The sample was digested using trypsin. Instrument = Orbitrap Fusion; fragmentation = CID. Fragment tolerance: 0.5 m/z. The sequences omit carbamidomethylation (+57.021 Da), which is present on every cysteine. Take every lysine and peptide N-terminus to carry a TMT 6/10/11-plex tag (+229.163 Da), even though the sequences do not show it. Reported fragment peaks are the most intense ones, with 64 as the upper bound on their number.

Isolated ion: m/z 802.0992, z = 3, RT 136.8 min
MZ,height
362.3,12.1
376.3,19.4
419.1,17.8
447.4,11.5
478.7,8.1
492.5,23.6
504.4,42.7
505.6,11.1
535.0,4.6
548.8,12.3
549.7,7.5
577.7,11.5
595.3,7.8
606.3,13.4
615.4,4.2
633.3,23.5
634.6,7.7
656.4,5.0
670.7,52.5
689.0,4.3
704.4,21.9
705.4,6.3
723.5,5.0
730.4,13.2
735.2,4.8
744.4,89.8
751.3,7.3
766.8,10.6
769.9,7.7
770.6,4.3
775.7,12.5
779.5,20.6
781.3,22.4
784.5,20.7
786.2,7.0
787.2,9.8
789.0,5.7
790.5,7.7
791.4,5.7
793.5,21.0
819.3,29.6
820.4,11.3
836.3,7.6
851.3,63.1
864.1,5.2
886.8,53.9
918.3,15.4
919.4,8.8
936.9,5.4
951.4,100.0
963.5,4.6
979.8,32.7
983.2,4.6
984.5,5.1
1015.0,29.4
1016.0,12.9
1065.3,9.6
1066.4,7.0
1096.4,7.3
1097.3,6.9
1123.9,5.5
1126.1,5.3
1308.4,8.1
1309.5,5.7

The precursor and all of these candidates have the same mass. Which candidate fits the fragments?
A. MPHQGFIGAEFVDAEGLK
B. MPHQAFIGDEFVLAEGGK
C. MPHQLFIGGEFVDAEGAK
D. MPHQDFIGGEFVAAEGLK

C.

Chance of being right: 99%
Annotated peaks: 951.4 -> b15^2 | 851.3 -> b13^2 | 886.8 -> b14^2 | 670.7 -> b10^2 | 504.4 -> y3 | 979.8 -> b16^2 | 819.3 -> y6 | 1015.0 -> b17^2 | 492.5 -> b6^2 | 633.3 -> y4 | 704.4 -> y5 | 793.5 -> b12^2 | 376.3 -> y1 | 419.1 -> b5^2 | 918.3 -> y7 | 606.3 -> b9^2 | 548.8 -> b7^2 | 362.3 -> b4^2 | 447.4 -> y2 | 577.7 -> b8^2 | 820.4 -> y6 13C | 1065.3 -> y8 | 919.4 -> y7 13C | 1308.4 -> y11 | 595.3 -> b3 | 836.3 -> b5 | 1066.4 -> y8 13C | 1309.5 -> y11 13C | 723.5 -> b4 | 615.4 -> y4-H2O